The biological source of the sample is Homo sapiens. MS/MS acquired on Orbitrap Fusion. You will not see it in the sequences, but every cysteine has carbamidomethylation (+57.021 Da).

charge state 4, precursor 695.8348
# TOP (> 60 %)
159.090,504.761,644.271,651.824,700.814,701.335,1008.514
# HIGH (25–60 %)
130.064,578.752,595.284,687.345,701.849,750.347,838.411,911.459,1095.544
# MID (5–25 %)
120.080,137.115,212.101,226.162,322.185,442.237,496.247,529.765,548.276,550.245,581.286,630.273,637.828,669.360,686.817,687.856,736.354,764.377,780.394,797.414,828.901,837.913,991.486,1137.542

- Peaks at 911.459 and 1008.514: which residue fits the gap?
  gap=97.055; residue=proline (P); residue mass=97.053

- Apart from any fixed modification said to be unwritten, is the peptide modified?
  Yes (a heavy SILAC label on R1, phosphorylation on S2, a heavy SILAC label on R5 and a heavy SILAC label on K23).

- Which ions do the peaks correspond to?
  226.16 y2
442.24 y4
669.36 y6
797.41 y7
911.46 y8
1008.51 y9
504.76 y9^2+
1095.54 y10
548.28 y10^2+
550.25 b8^2+
578.75 b9^2+
644.27 b10^2+
700.81 b11^2+
750.35 b12^2+
137.12 y1-H2O
780.39 y7-NH3
991.49 y9-NH3
496.25 y9-NH3^2+
529.77 b9-H3PO4^2+
595.28 b10-H3PO4^2+
651.82 b11-H3PO4^2+
837.91 b14-H3PO4^2+
212.10 int. PN
159.09 imm(W)
838.41 b14-H3PO4^2+ isotope

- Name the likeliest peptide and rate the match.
  R[Label:13C(6)15N(4)]S[Phospho]QER[Label:13C(6)15N(4)]DNLGMLVWSPNQNLSEAK[Label:13C(6)15N(2)]
Confidence: confident, 99%

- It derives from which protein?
  REST corepressor 1 (RCOR1, Q9UKL0), residues 126 to 148.

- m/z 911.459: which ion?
  The signal at m/z 911.459 corresponds to y8, namely the last 8 residues (NQNLSEAK), charge 1+.